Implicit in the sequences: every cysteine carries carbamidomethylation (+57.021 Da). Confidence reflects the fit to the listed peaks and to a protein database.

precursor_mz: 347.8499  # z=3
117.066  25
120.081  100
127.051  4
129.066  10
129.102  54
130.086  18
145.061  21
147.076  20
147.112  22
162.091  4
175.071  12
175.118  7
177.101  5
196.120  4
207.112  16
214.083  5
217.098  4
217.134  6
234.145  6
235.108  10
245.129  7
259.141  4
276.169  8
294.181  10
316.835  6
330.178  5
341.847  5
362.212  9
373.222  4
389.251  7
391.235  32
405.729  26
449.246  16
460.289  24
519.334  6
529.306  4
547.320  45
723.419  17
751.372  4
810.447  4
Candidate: GSSSGFKPFK
Reliability: almost certain
Calculated monoisotopic mass: 1040.5291 Da; Precursor error: -1.2 ppm; Intensity explained: 73%; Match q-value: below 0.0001; Protein: SAFB-like transcription modulator (Sltm, Q8CH25); Residues: 1015-1024; Measured neutral mass: 1040.528 Da; Order not fixed by the main ion series: G1-S2, G5-F6
Peaks accounted for:
117.066  25 a2
120.081  100 imm F
127.051  4 b2-H2O
129.066  10 unassigned
129.102  54 y1-H2O
130.086  18 y1-NH3
145.061  21 b2
147.076  20 internal SS-CO
147.112  22 y1
162.091  4 unassigned
175.071  12 internal SS
175.118  7 unassigned
177.101  5 unassigned
196.120  4 y3 2+
207.112  16 unassigned
214.083  5 b3-H2O
217.098  4 unassigned
217.134  6 internal PF-CO
234.145  6 unassigned
235.108  10 unassigned
245.129  7 internal PF
259.141  4 unassigned
276.169  8 y2-H2O
294.181  10 y2
316.835  6 unassigned
330.178  5 unassigned
341.847  5 p-H2O 3+
362.212  9 y6 2+
373.222  4 y3-H2O
389.251  7 unassigned
391.235  32 y3
405.729  26 y7 2+
449.246  16 y8 2+
460.289  24 unassigned
519.334  6 y4
529.306  4 unassigned
547.320  45 unassigned
723.419  17 y6
751.372  4 unassigned
810.447  4 y7

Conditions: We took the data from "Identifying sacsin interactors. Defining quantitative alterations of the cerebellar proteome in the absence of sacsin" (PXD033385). The study's record names Homo sapiens and Mus musculus. Experimental condition: strain: C57BL/6; material: cerebellum; genotype: Sacs knockout; extract: whole tissue lysate (8 M urea); method: Orbitrap Exploris 480. Digestion enzyme: trypsin. The fragments were produced by HCD.